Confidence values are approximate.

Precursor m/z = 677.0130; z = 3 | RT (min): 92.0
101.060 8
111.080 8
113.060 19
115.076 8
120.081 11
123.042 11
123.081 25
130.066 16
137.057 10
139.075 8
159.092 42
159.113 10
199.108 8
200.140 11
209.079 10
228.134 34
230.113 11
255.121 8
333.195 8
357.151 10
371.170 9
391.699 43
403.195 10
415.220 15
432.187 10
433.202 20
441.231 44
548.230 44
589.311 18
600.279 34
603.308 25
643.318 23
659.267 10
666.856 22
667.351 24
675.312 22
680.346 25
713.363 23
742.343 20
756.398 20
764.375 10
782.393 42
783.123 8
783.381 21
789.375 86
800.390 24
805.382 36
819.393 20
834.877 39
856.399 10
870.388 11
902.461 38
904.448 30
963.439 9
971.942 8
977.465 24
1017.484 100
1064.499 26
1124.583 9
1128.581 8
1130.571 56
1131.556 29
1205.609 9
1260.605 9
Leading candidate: QTAMPAISVLDLLQDEER
ID confidence: confident, 99%
Next best: -
Molecular formula: C86H145N23O31S
Theoretical neutral mass: 2028.0198 Da
Cleavages seen: 11 of 17
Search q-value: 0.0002
Species: Rattus norvegicus
Explained peaks: y8 at 1017.48; y6 at 789.38; y9 at 1130.57; y4 at 548.23; b8-H2O at 782.39; y7 at 902.46; b6 at 600.28; b8 at 800.39; b7 at 713.36; b8-NH3 at 783.38; y3 at 433.20; int. SVLD at 415.22; b2 at 230.11; y5-NH3 at 659.27; b4 at 432.19

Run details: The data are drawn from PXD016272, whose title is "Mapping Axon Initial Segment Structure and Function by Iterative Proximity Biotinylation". This sample is of Rattus norvegicus origin. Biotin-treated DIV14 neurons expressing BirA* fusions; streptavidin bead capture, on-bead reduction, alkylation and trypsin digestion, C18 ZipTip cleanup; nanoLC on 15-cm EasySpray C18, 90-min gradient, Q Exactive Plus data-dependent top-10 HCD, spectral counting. The proteins had been digested by trypsin. These are HCD spectra.